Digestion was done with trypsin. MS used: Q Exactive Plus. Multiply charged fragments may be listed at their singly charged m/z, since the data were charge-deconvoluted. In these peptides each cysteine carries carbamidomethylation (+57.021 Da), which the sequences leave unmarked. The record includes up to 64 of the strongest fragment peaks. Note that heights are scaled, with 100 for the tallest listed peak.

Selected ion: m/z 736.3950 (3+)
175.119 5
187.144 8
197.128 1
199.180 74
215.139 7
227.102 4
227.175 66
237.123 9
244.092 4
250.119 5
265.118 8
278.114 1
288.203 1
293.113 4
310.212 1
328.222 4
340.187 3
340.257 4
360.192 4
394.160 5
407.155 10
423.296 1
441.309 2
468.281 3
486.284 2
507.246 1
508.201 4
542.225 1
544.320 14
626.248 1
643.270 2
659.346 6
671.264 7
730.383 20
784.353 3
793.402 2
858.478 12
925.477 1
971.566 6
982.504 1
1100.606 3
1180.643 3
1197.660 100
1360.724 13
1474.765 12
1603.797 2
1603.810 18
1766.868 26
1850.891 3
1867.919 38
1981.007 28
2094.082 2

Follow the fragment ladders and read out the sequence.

The precursor ion at m/z 736.3950 carries charge 3+, so its neutral mass is 2206.163 Da.

y series, read from the C-terminus, beginning at water plus a proton (19.018):
y1 175.119: +156.101 = R
y2 288.203: +113.084 = L/I
y4 544.320: +256.117 = possibly Q + Q
y5 659.346: +115.026 = D
y6 730.383: +71.037 = A
y7 858.478: +128.095 = K
y8 971.566: +113.088 = L/I
y9 1100.606: +129.040 = E
y10 1197.660: +97.054 = P
y11 1360.724: +163.064 = Y
y12 1474.765: +114.041 = N
y13 1603.810: +129.045 = E
y14 1766.868: +163.058 = Y
y15 1867.919: +101.051 = T
y16 1981.007: +113.088 = L/I
y17 2094.082: +113.075 = L/I
From the last y ion to the whole peptide (MH+): 113.09 = L/I

For the b series, read from the N-terminus and start from a proton (1.007):
b2 227.175: +226.168 = possibly L/I + L/I
b3 340.257: +113.082 = L/I
b4 441.309: +101.052 = T

Result: LLLTYENYPELKAD<256.117>LR, incomplete where a mass is shown. Mass does not tell L from I, so L stands for either.

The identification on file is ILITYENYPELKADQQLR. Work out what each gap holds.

- QQ: calculated 256.117, observed 256.117
The peptide's calculated mass is 2206.163 Da.

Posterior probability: 0.99
Fragment ions:
175.12  y1+
187.14  IT-CO internal
197.13  IT-H2O internal
199.18  a2+
215.14  IT internal
227.10  PE internal
227.18  b2+
237.12  TY-CO internal
244.09  EN internal
250.12  NY-CO internal
265.12  TY internal
278.11  NY internal
288.20  y2+
293.11  YE internal
310.21  LIT-H2O internal
328.22  LIT internal
340.19  PEL internal
340.26  b3+
394.16  TYE internal
407.16  YEN internal
423.30  b4-H2O+
441.31  b4+
468.28  PELK internal
486.28  y8++
507.25  ITYE internal
508.20  TYEN internal
544.32  y4+
659.35  y5+
730.38  y6+
793.40  y13-H2O++
858.48  y7+
971.57  y8+
1100.61  y9+
1180.64  y10-NH3+
1197.66  y10+
1360.72  y11+
1474.77  y12+
1603.81  y13+
1766.87  y14+
1850.89  y15-NH3+
1867.92  y15+
1981.01  y16+
2094.08  y17+